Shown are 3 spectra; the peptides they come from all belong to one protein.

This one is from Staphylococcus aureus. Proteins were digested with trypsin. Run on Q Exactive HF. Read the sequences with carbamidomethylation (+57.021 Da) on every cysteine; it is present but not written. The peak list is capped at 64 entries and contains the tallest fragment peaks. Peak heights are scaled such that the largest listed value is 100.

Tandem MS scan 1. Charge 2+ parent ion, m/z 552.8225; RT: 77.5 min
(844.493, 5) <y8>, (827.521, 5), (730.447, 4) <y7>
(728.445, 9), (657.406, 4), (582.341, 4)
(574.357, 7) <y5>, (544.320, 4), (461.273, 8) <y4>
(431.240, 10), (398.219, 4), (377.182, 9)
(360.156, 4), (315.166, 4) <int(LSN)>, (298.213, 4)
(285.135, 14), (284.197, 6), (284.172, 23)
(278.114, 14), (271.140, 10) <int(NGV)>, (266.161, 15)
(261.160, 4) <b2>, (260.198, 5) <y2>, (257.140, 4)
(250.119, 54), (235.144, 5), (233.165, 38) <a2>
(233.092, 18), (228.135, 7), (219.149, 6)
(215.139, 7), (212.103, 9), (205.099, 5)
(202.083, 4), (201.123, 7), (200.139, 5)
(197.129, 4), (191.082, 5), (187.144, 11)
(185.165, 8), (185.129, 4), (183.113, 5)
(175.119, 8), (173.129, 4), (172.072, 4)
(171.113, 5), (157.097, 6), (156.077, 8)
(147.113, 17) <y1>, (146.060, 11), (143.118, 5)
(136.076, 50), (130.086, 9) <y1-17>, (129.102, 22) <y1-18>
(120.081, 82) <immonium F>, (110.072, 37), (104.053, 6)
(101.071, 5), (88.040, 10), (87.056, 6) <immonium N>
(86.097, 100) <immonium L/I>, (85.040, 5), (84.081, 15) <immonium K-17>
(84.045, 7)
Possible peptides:
- FINGVLSNIK (98%)

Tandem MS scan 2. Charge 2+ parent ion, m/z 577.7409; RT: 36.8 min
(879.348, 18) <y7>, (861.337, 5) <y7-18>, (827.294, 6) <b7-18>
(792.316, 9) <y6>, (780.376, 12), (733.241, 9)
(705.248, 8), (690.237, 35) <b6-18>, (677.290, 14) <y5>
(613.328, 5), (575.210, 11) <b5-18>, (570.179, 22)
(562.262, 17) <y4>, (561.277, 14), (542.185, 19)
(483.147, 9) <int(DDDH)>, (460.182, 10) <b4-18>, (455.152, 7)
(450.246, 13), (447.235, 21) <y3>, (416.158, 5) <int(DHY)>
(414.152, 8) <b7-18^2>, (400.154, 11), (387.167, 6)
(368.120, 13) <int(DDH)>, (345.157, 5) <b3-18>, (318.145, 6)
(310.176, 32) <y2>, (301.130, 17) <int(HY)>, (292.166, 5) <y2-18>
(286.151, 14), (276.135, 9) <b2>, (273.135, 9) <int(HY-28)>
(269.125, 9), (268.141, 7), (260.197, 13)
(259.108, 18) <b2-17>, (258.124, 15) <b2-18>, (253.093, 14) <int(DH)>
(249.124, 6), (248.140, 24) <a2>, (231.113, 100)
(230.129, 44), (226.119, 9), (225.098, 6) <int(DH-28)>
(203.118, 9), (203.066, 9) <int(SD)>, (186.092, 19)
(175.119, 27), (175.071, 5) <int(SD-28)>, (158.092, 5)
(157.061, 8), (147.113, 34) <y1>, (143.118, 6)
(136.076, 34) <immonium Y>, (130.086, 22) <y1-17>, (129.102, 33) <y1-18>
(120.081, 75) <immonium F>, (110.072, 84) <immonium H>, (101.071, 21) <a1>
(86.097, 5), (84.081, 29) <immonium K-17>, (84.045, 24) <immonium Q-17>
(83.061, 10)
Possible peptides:
- QFSDDDHYK (99%)

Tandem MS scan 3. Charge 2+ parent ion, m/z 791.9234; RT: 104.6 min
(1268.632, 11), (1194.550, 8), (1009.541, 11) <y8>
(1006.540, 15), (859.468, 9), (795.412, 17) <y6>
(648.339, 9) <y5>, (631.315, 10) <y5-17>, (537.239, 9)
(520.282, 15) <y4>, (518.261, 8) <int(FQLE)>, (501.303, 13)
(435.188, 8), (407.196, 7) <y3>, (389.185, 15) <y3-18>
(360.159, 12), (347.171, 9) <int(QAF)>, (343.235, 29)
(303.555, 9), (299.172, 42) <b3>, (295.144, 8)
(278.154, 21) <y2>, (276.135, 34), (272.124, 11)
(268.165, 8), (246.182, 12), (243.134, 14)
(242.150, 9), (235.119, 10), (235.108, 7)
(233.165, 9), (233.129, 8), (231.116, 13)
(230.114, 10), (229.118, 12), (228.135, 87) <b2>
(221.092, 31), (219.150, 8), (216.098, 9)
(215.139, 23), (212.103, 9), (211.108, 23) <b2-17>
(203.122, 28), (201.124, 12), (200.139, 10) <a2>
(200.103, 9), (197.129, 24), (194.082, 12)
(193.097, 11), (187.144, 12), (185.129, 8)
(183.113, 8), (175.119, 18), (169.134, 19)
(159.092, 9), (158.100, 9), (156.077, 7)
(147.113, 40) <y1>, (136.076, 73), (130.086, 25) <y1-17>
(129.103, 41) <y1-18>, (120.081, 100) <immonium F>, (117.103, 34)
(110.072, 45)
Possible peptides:
- VQAFQTLFQLEMK (90%)

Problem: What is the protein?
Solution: Transcription antitermination protein NusB (nusB, P65577).

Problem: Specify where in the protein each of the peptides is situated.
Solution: VQAFQTLFQLEMK (8-20), QFSDDDHYK (110-118), FINGVLSNIK (119-128).

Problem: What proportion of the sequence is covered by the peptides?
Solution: Of 129 residues, they cover 32 (25%).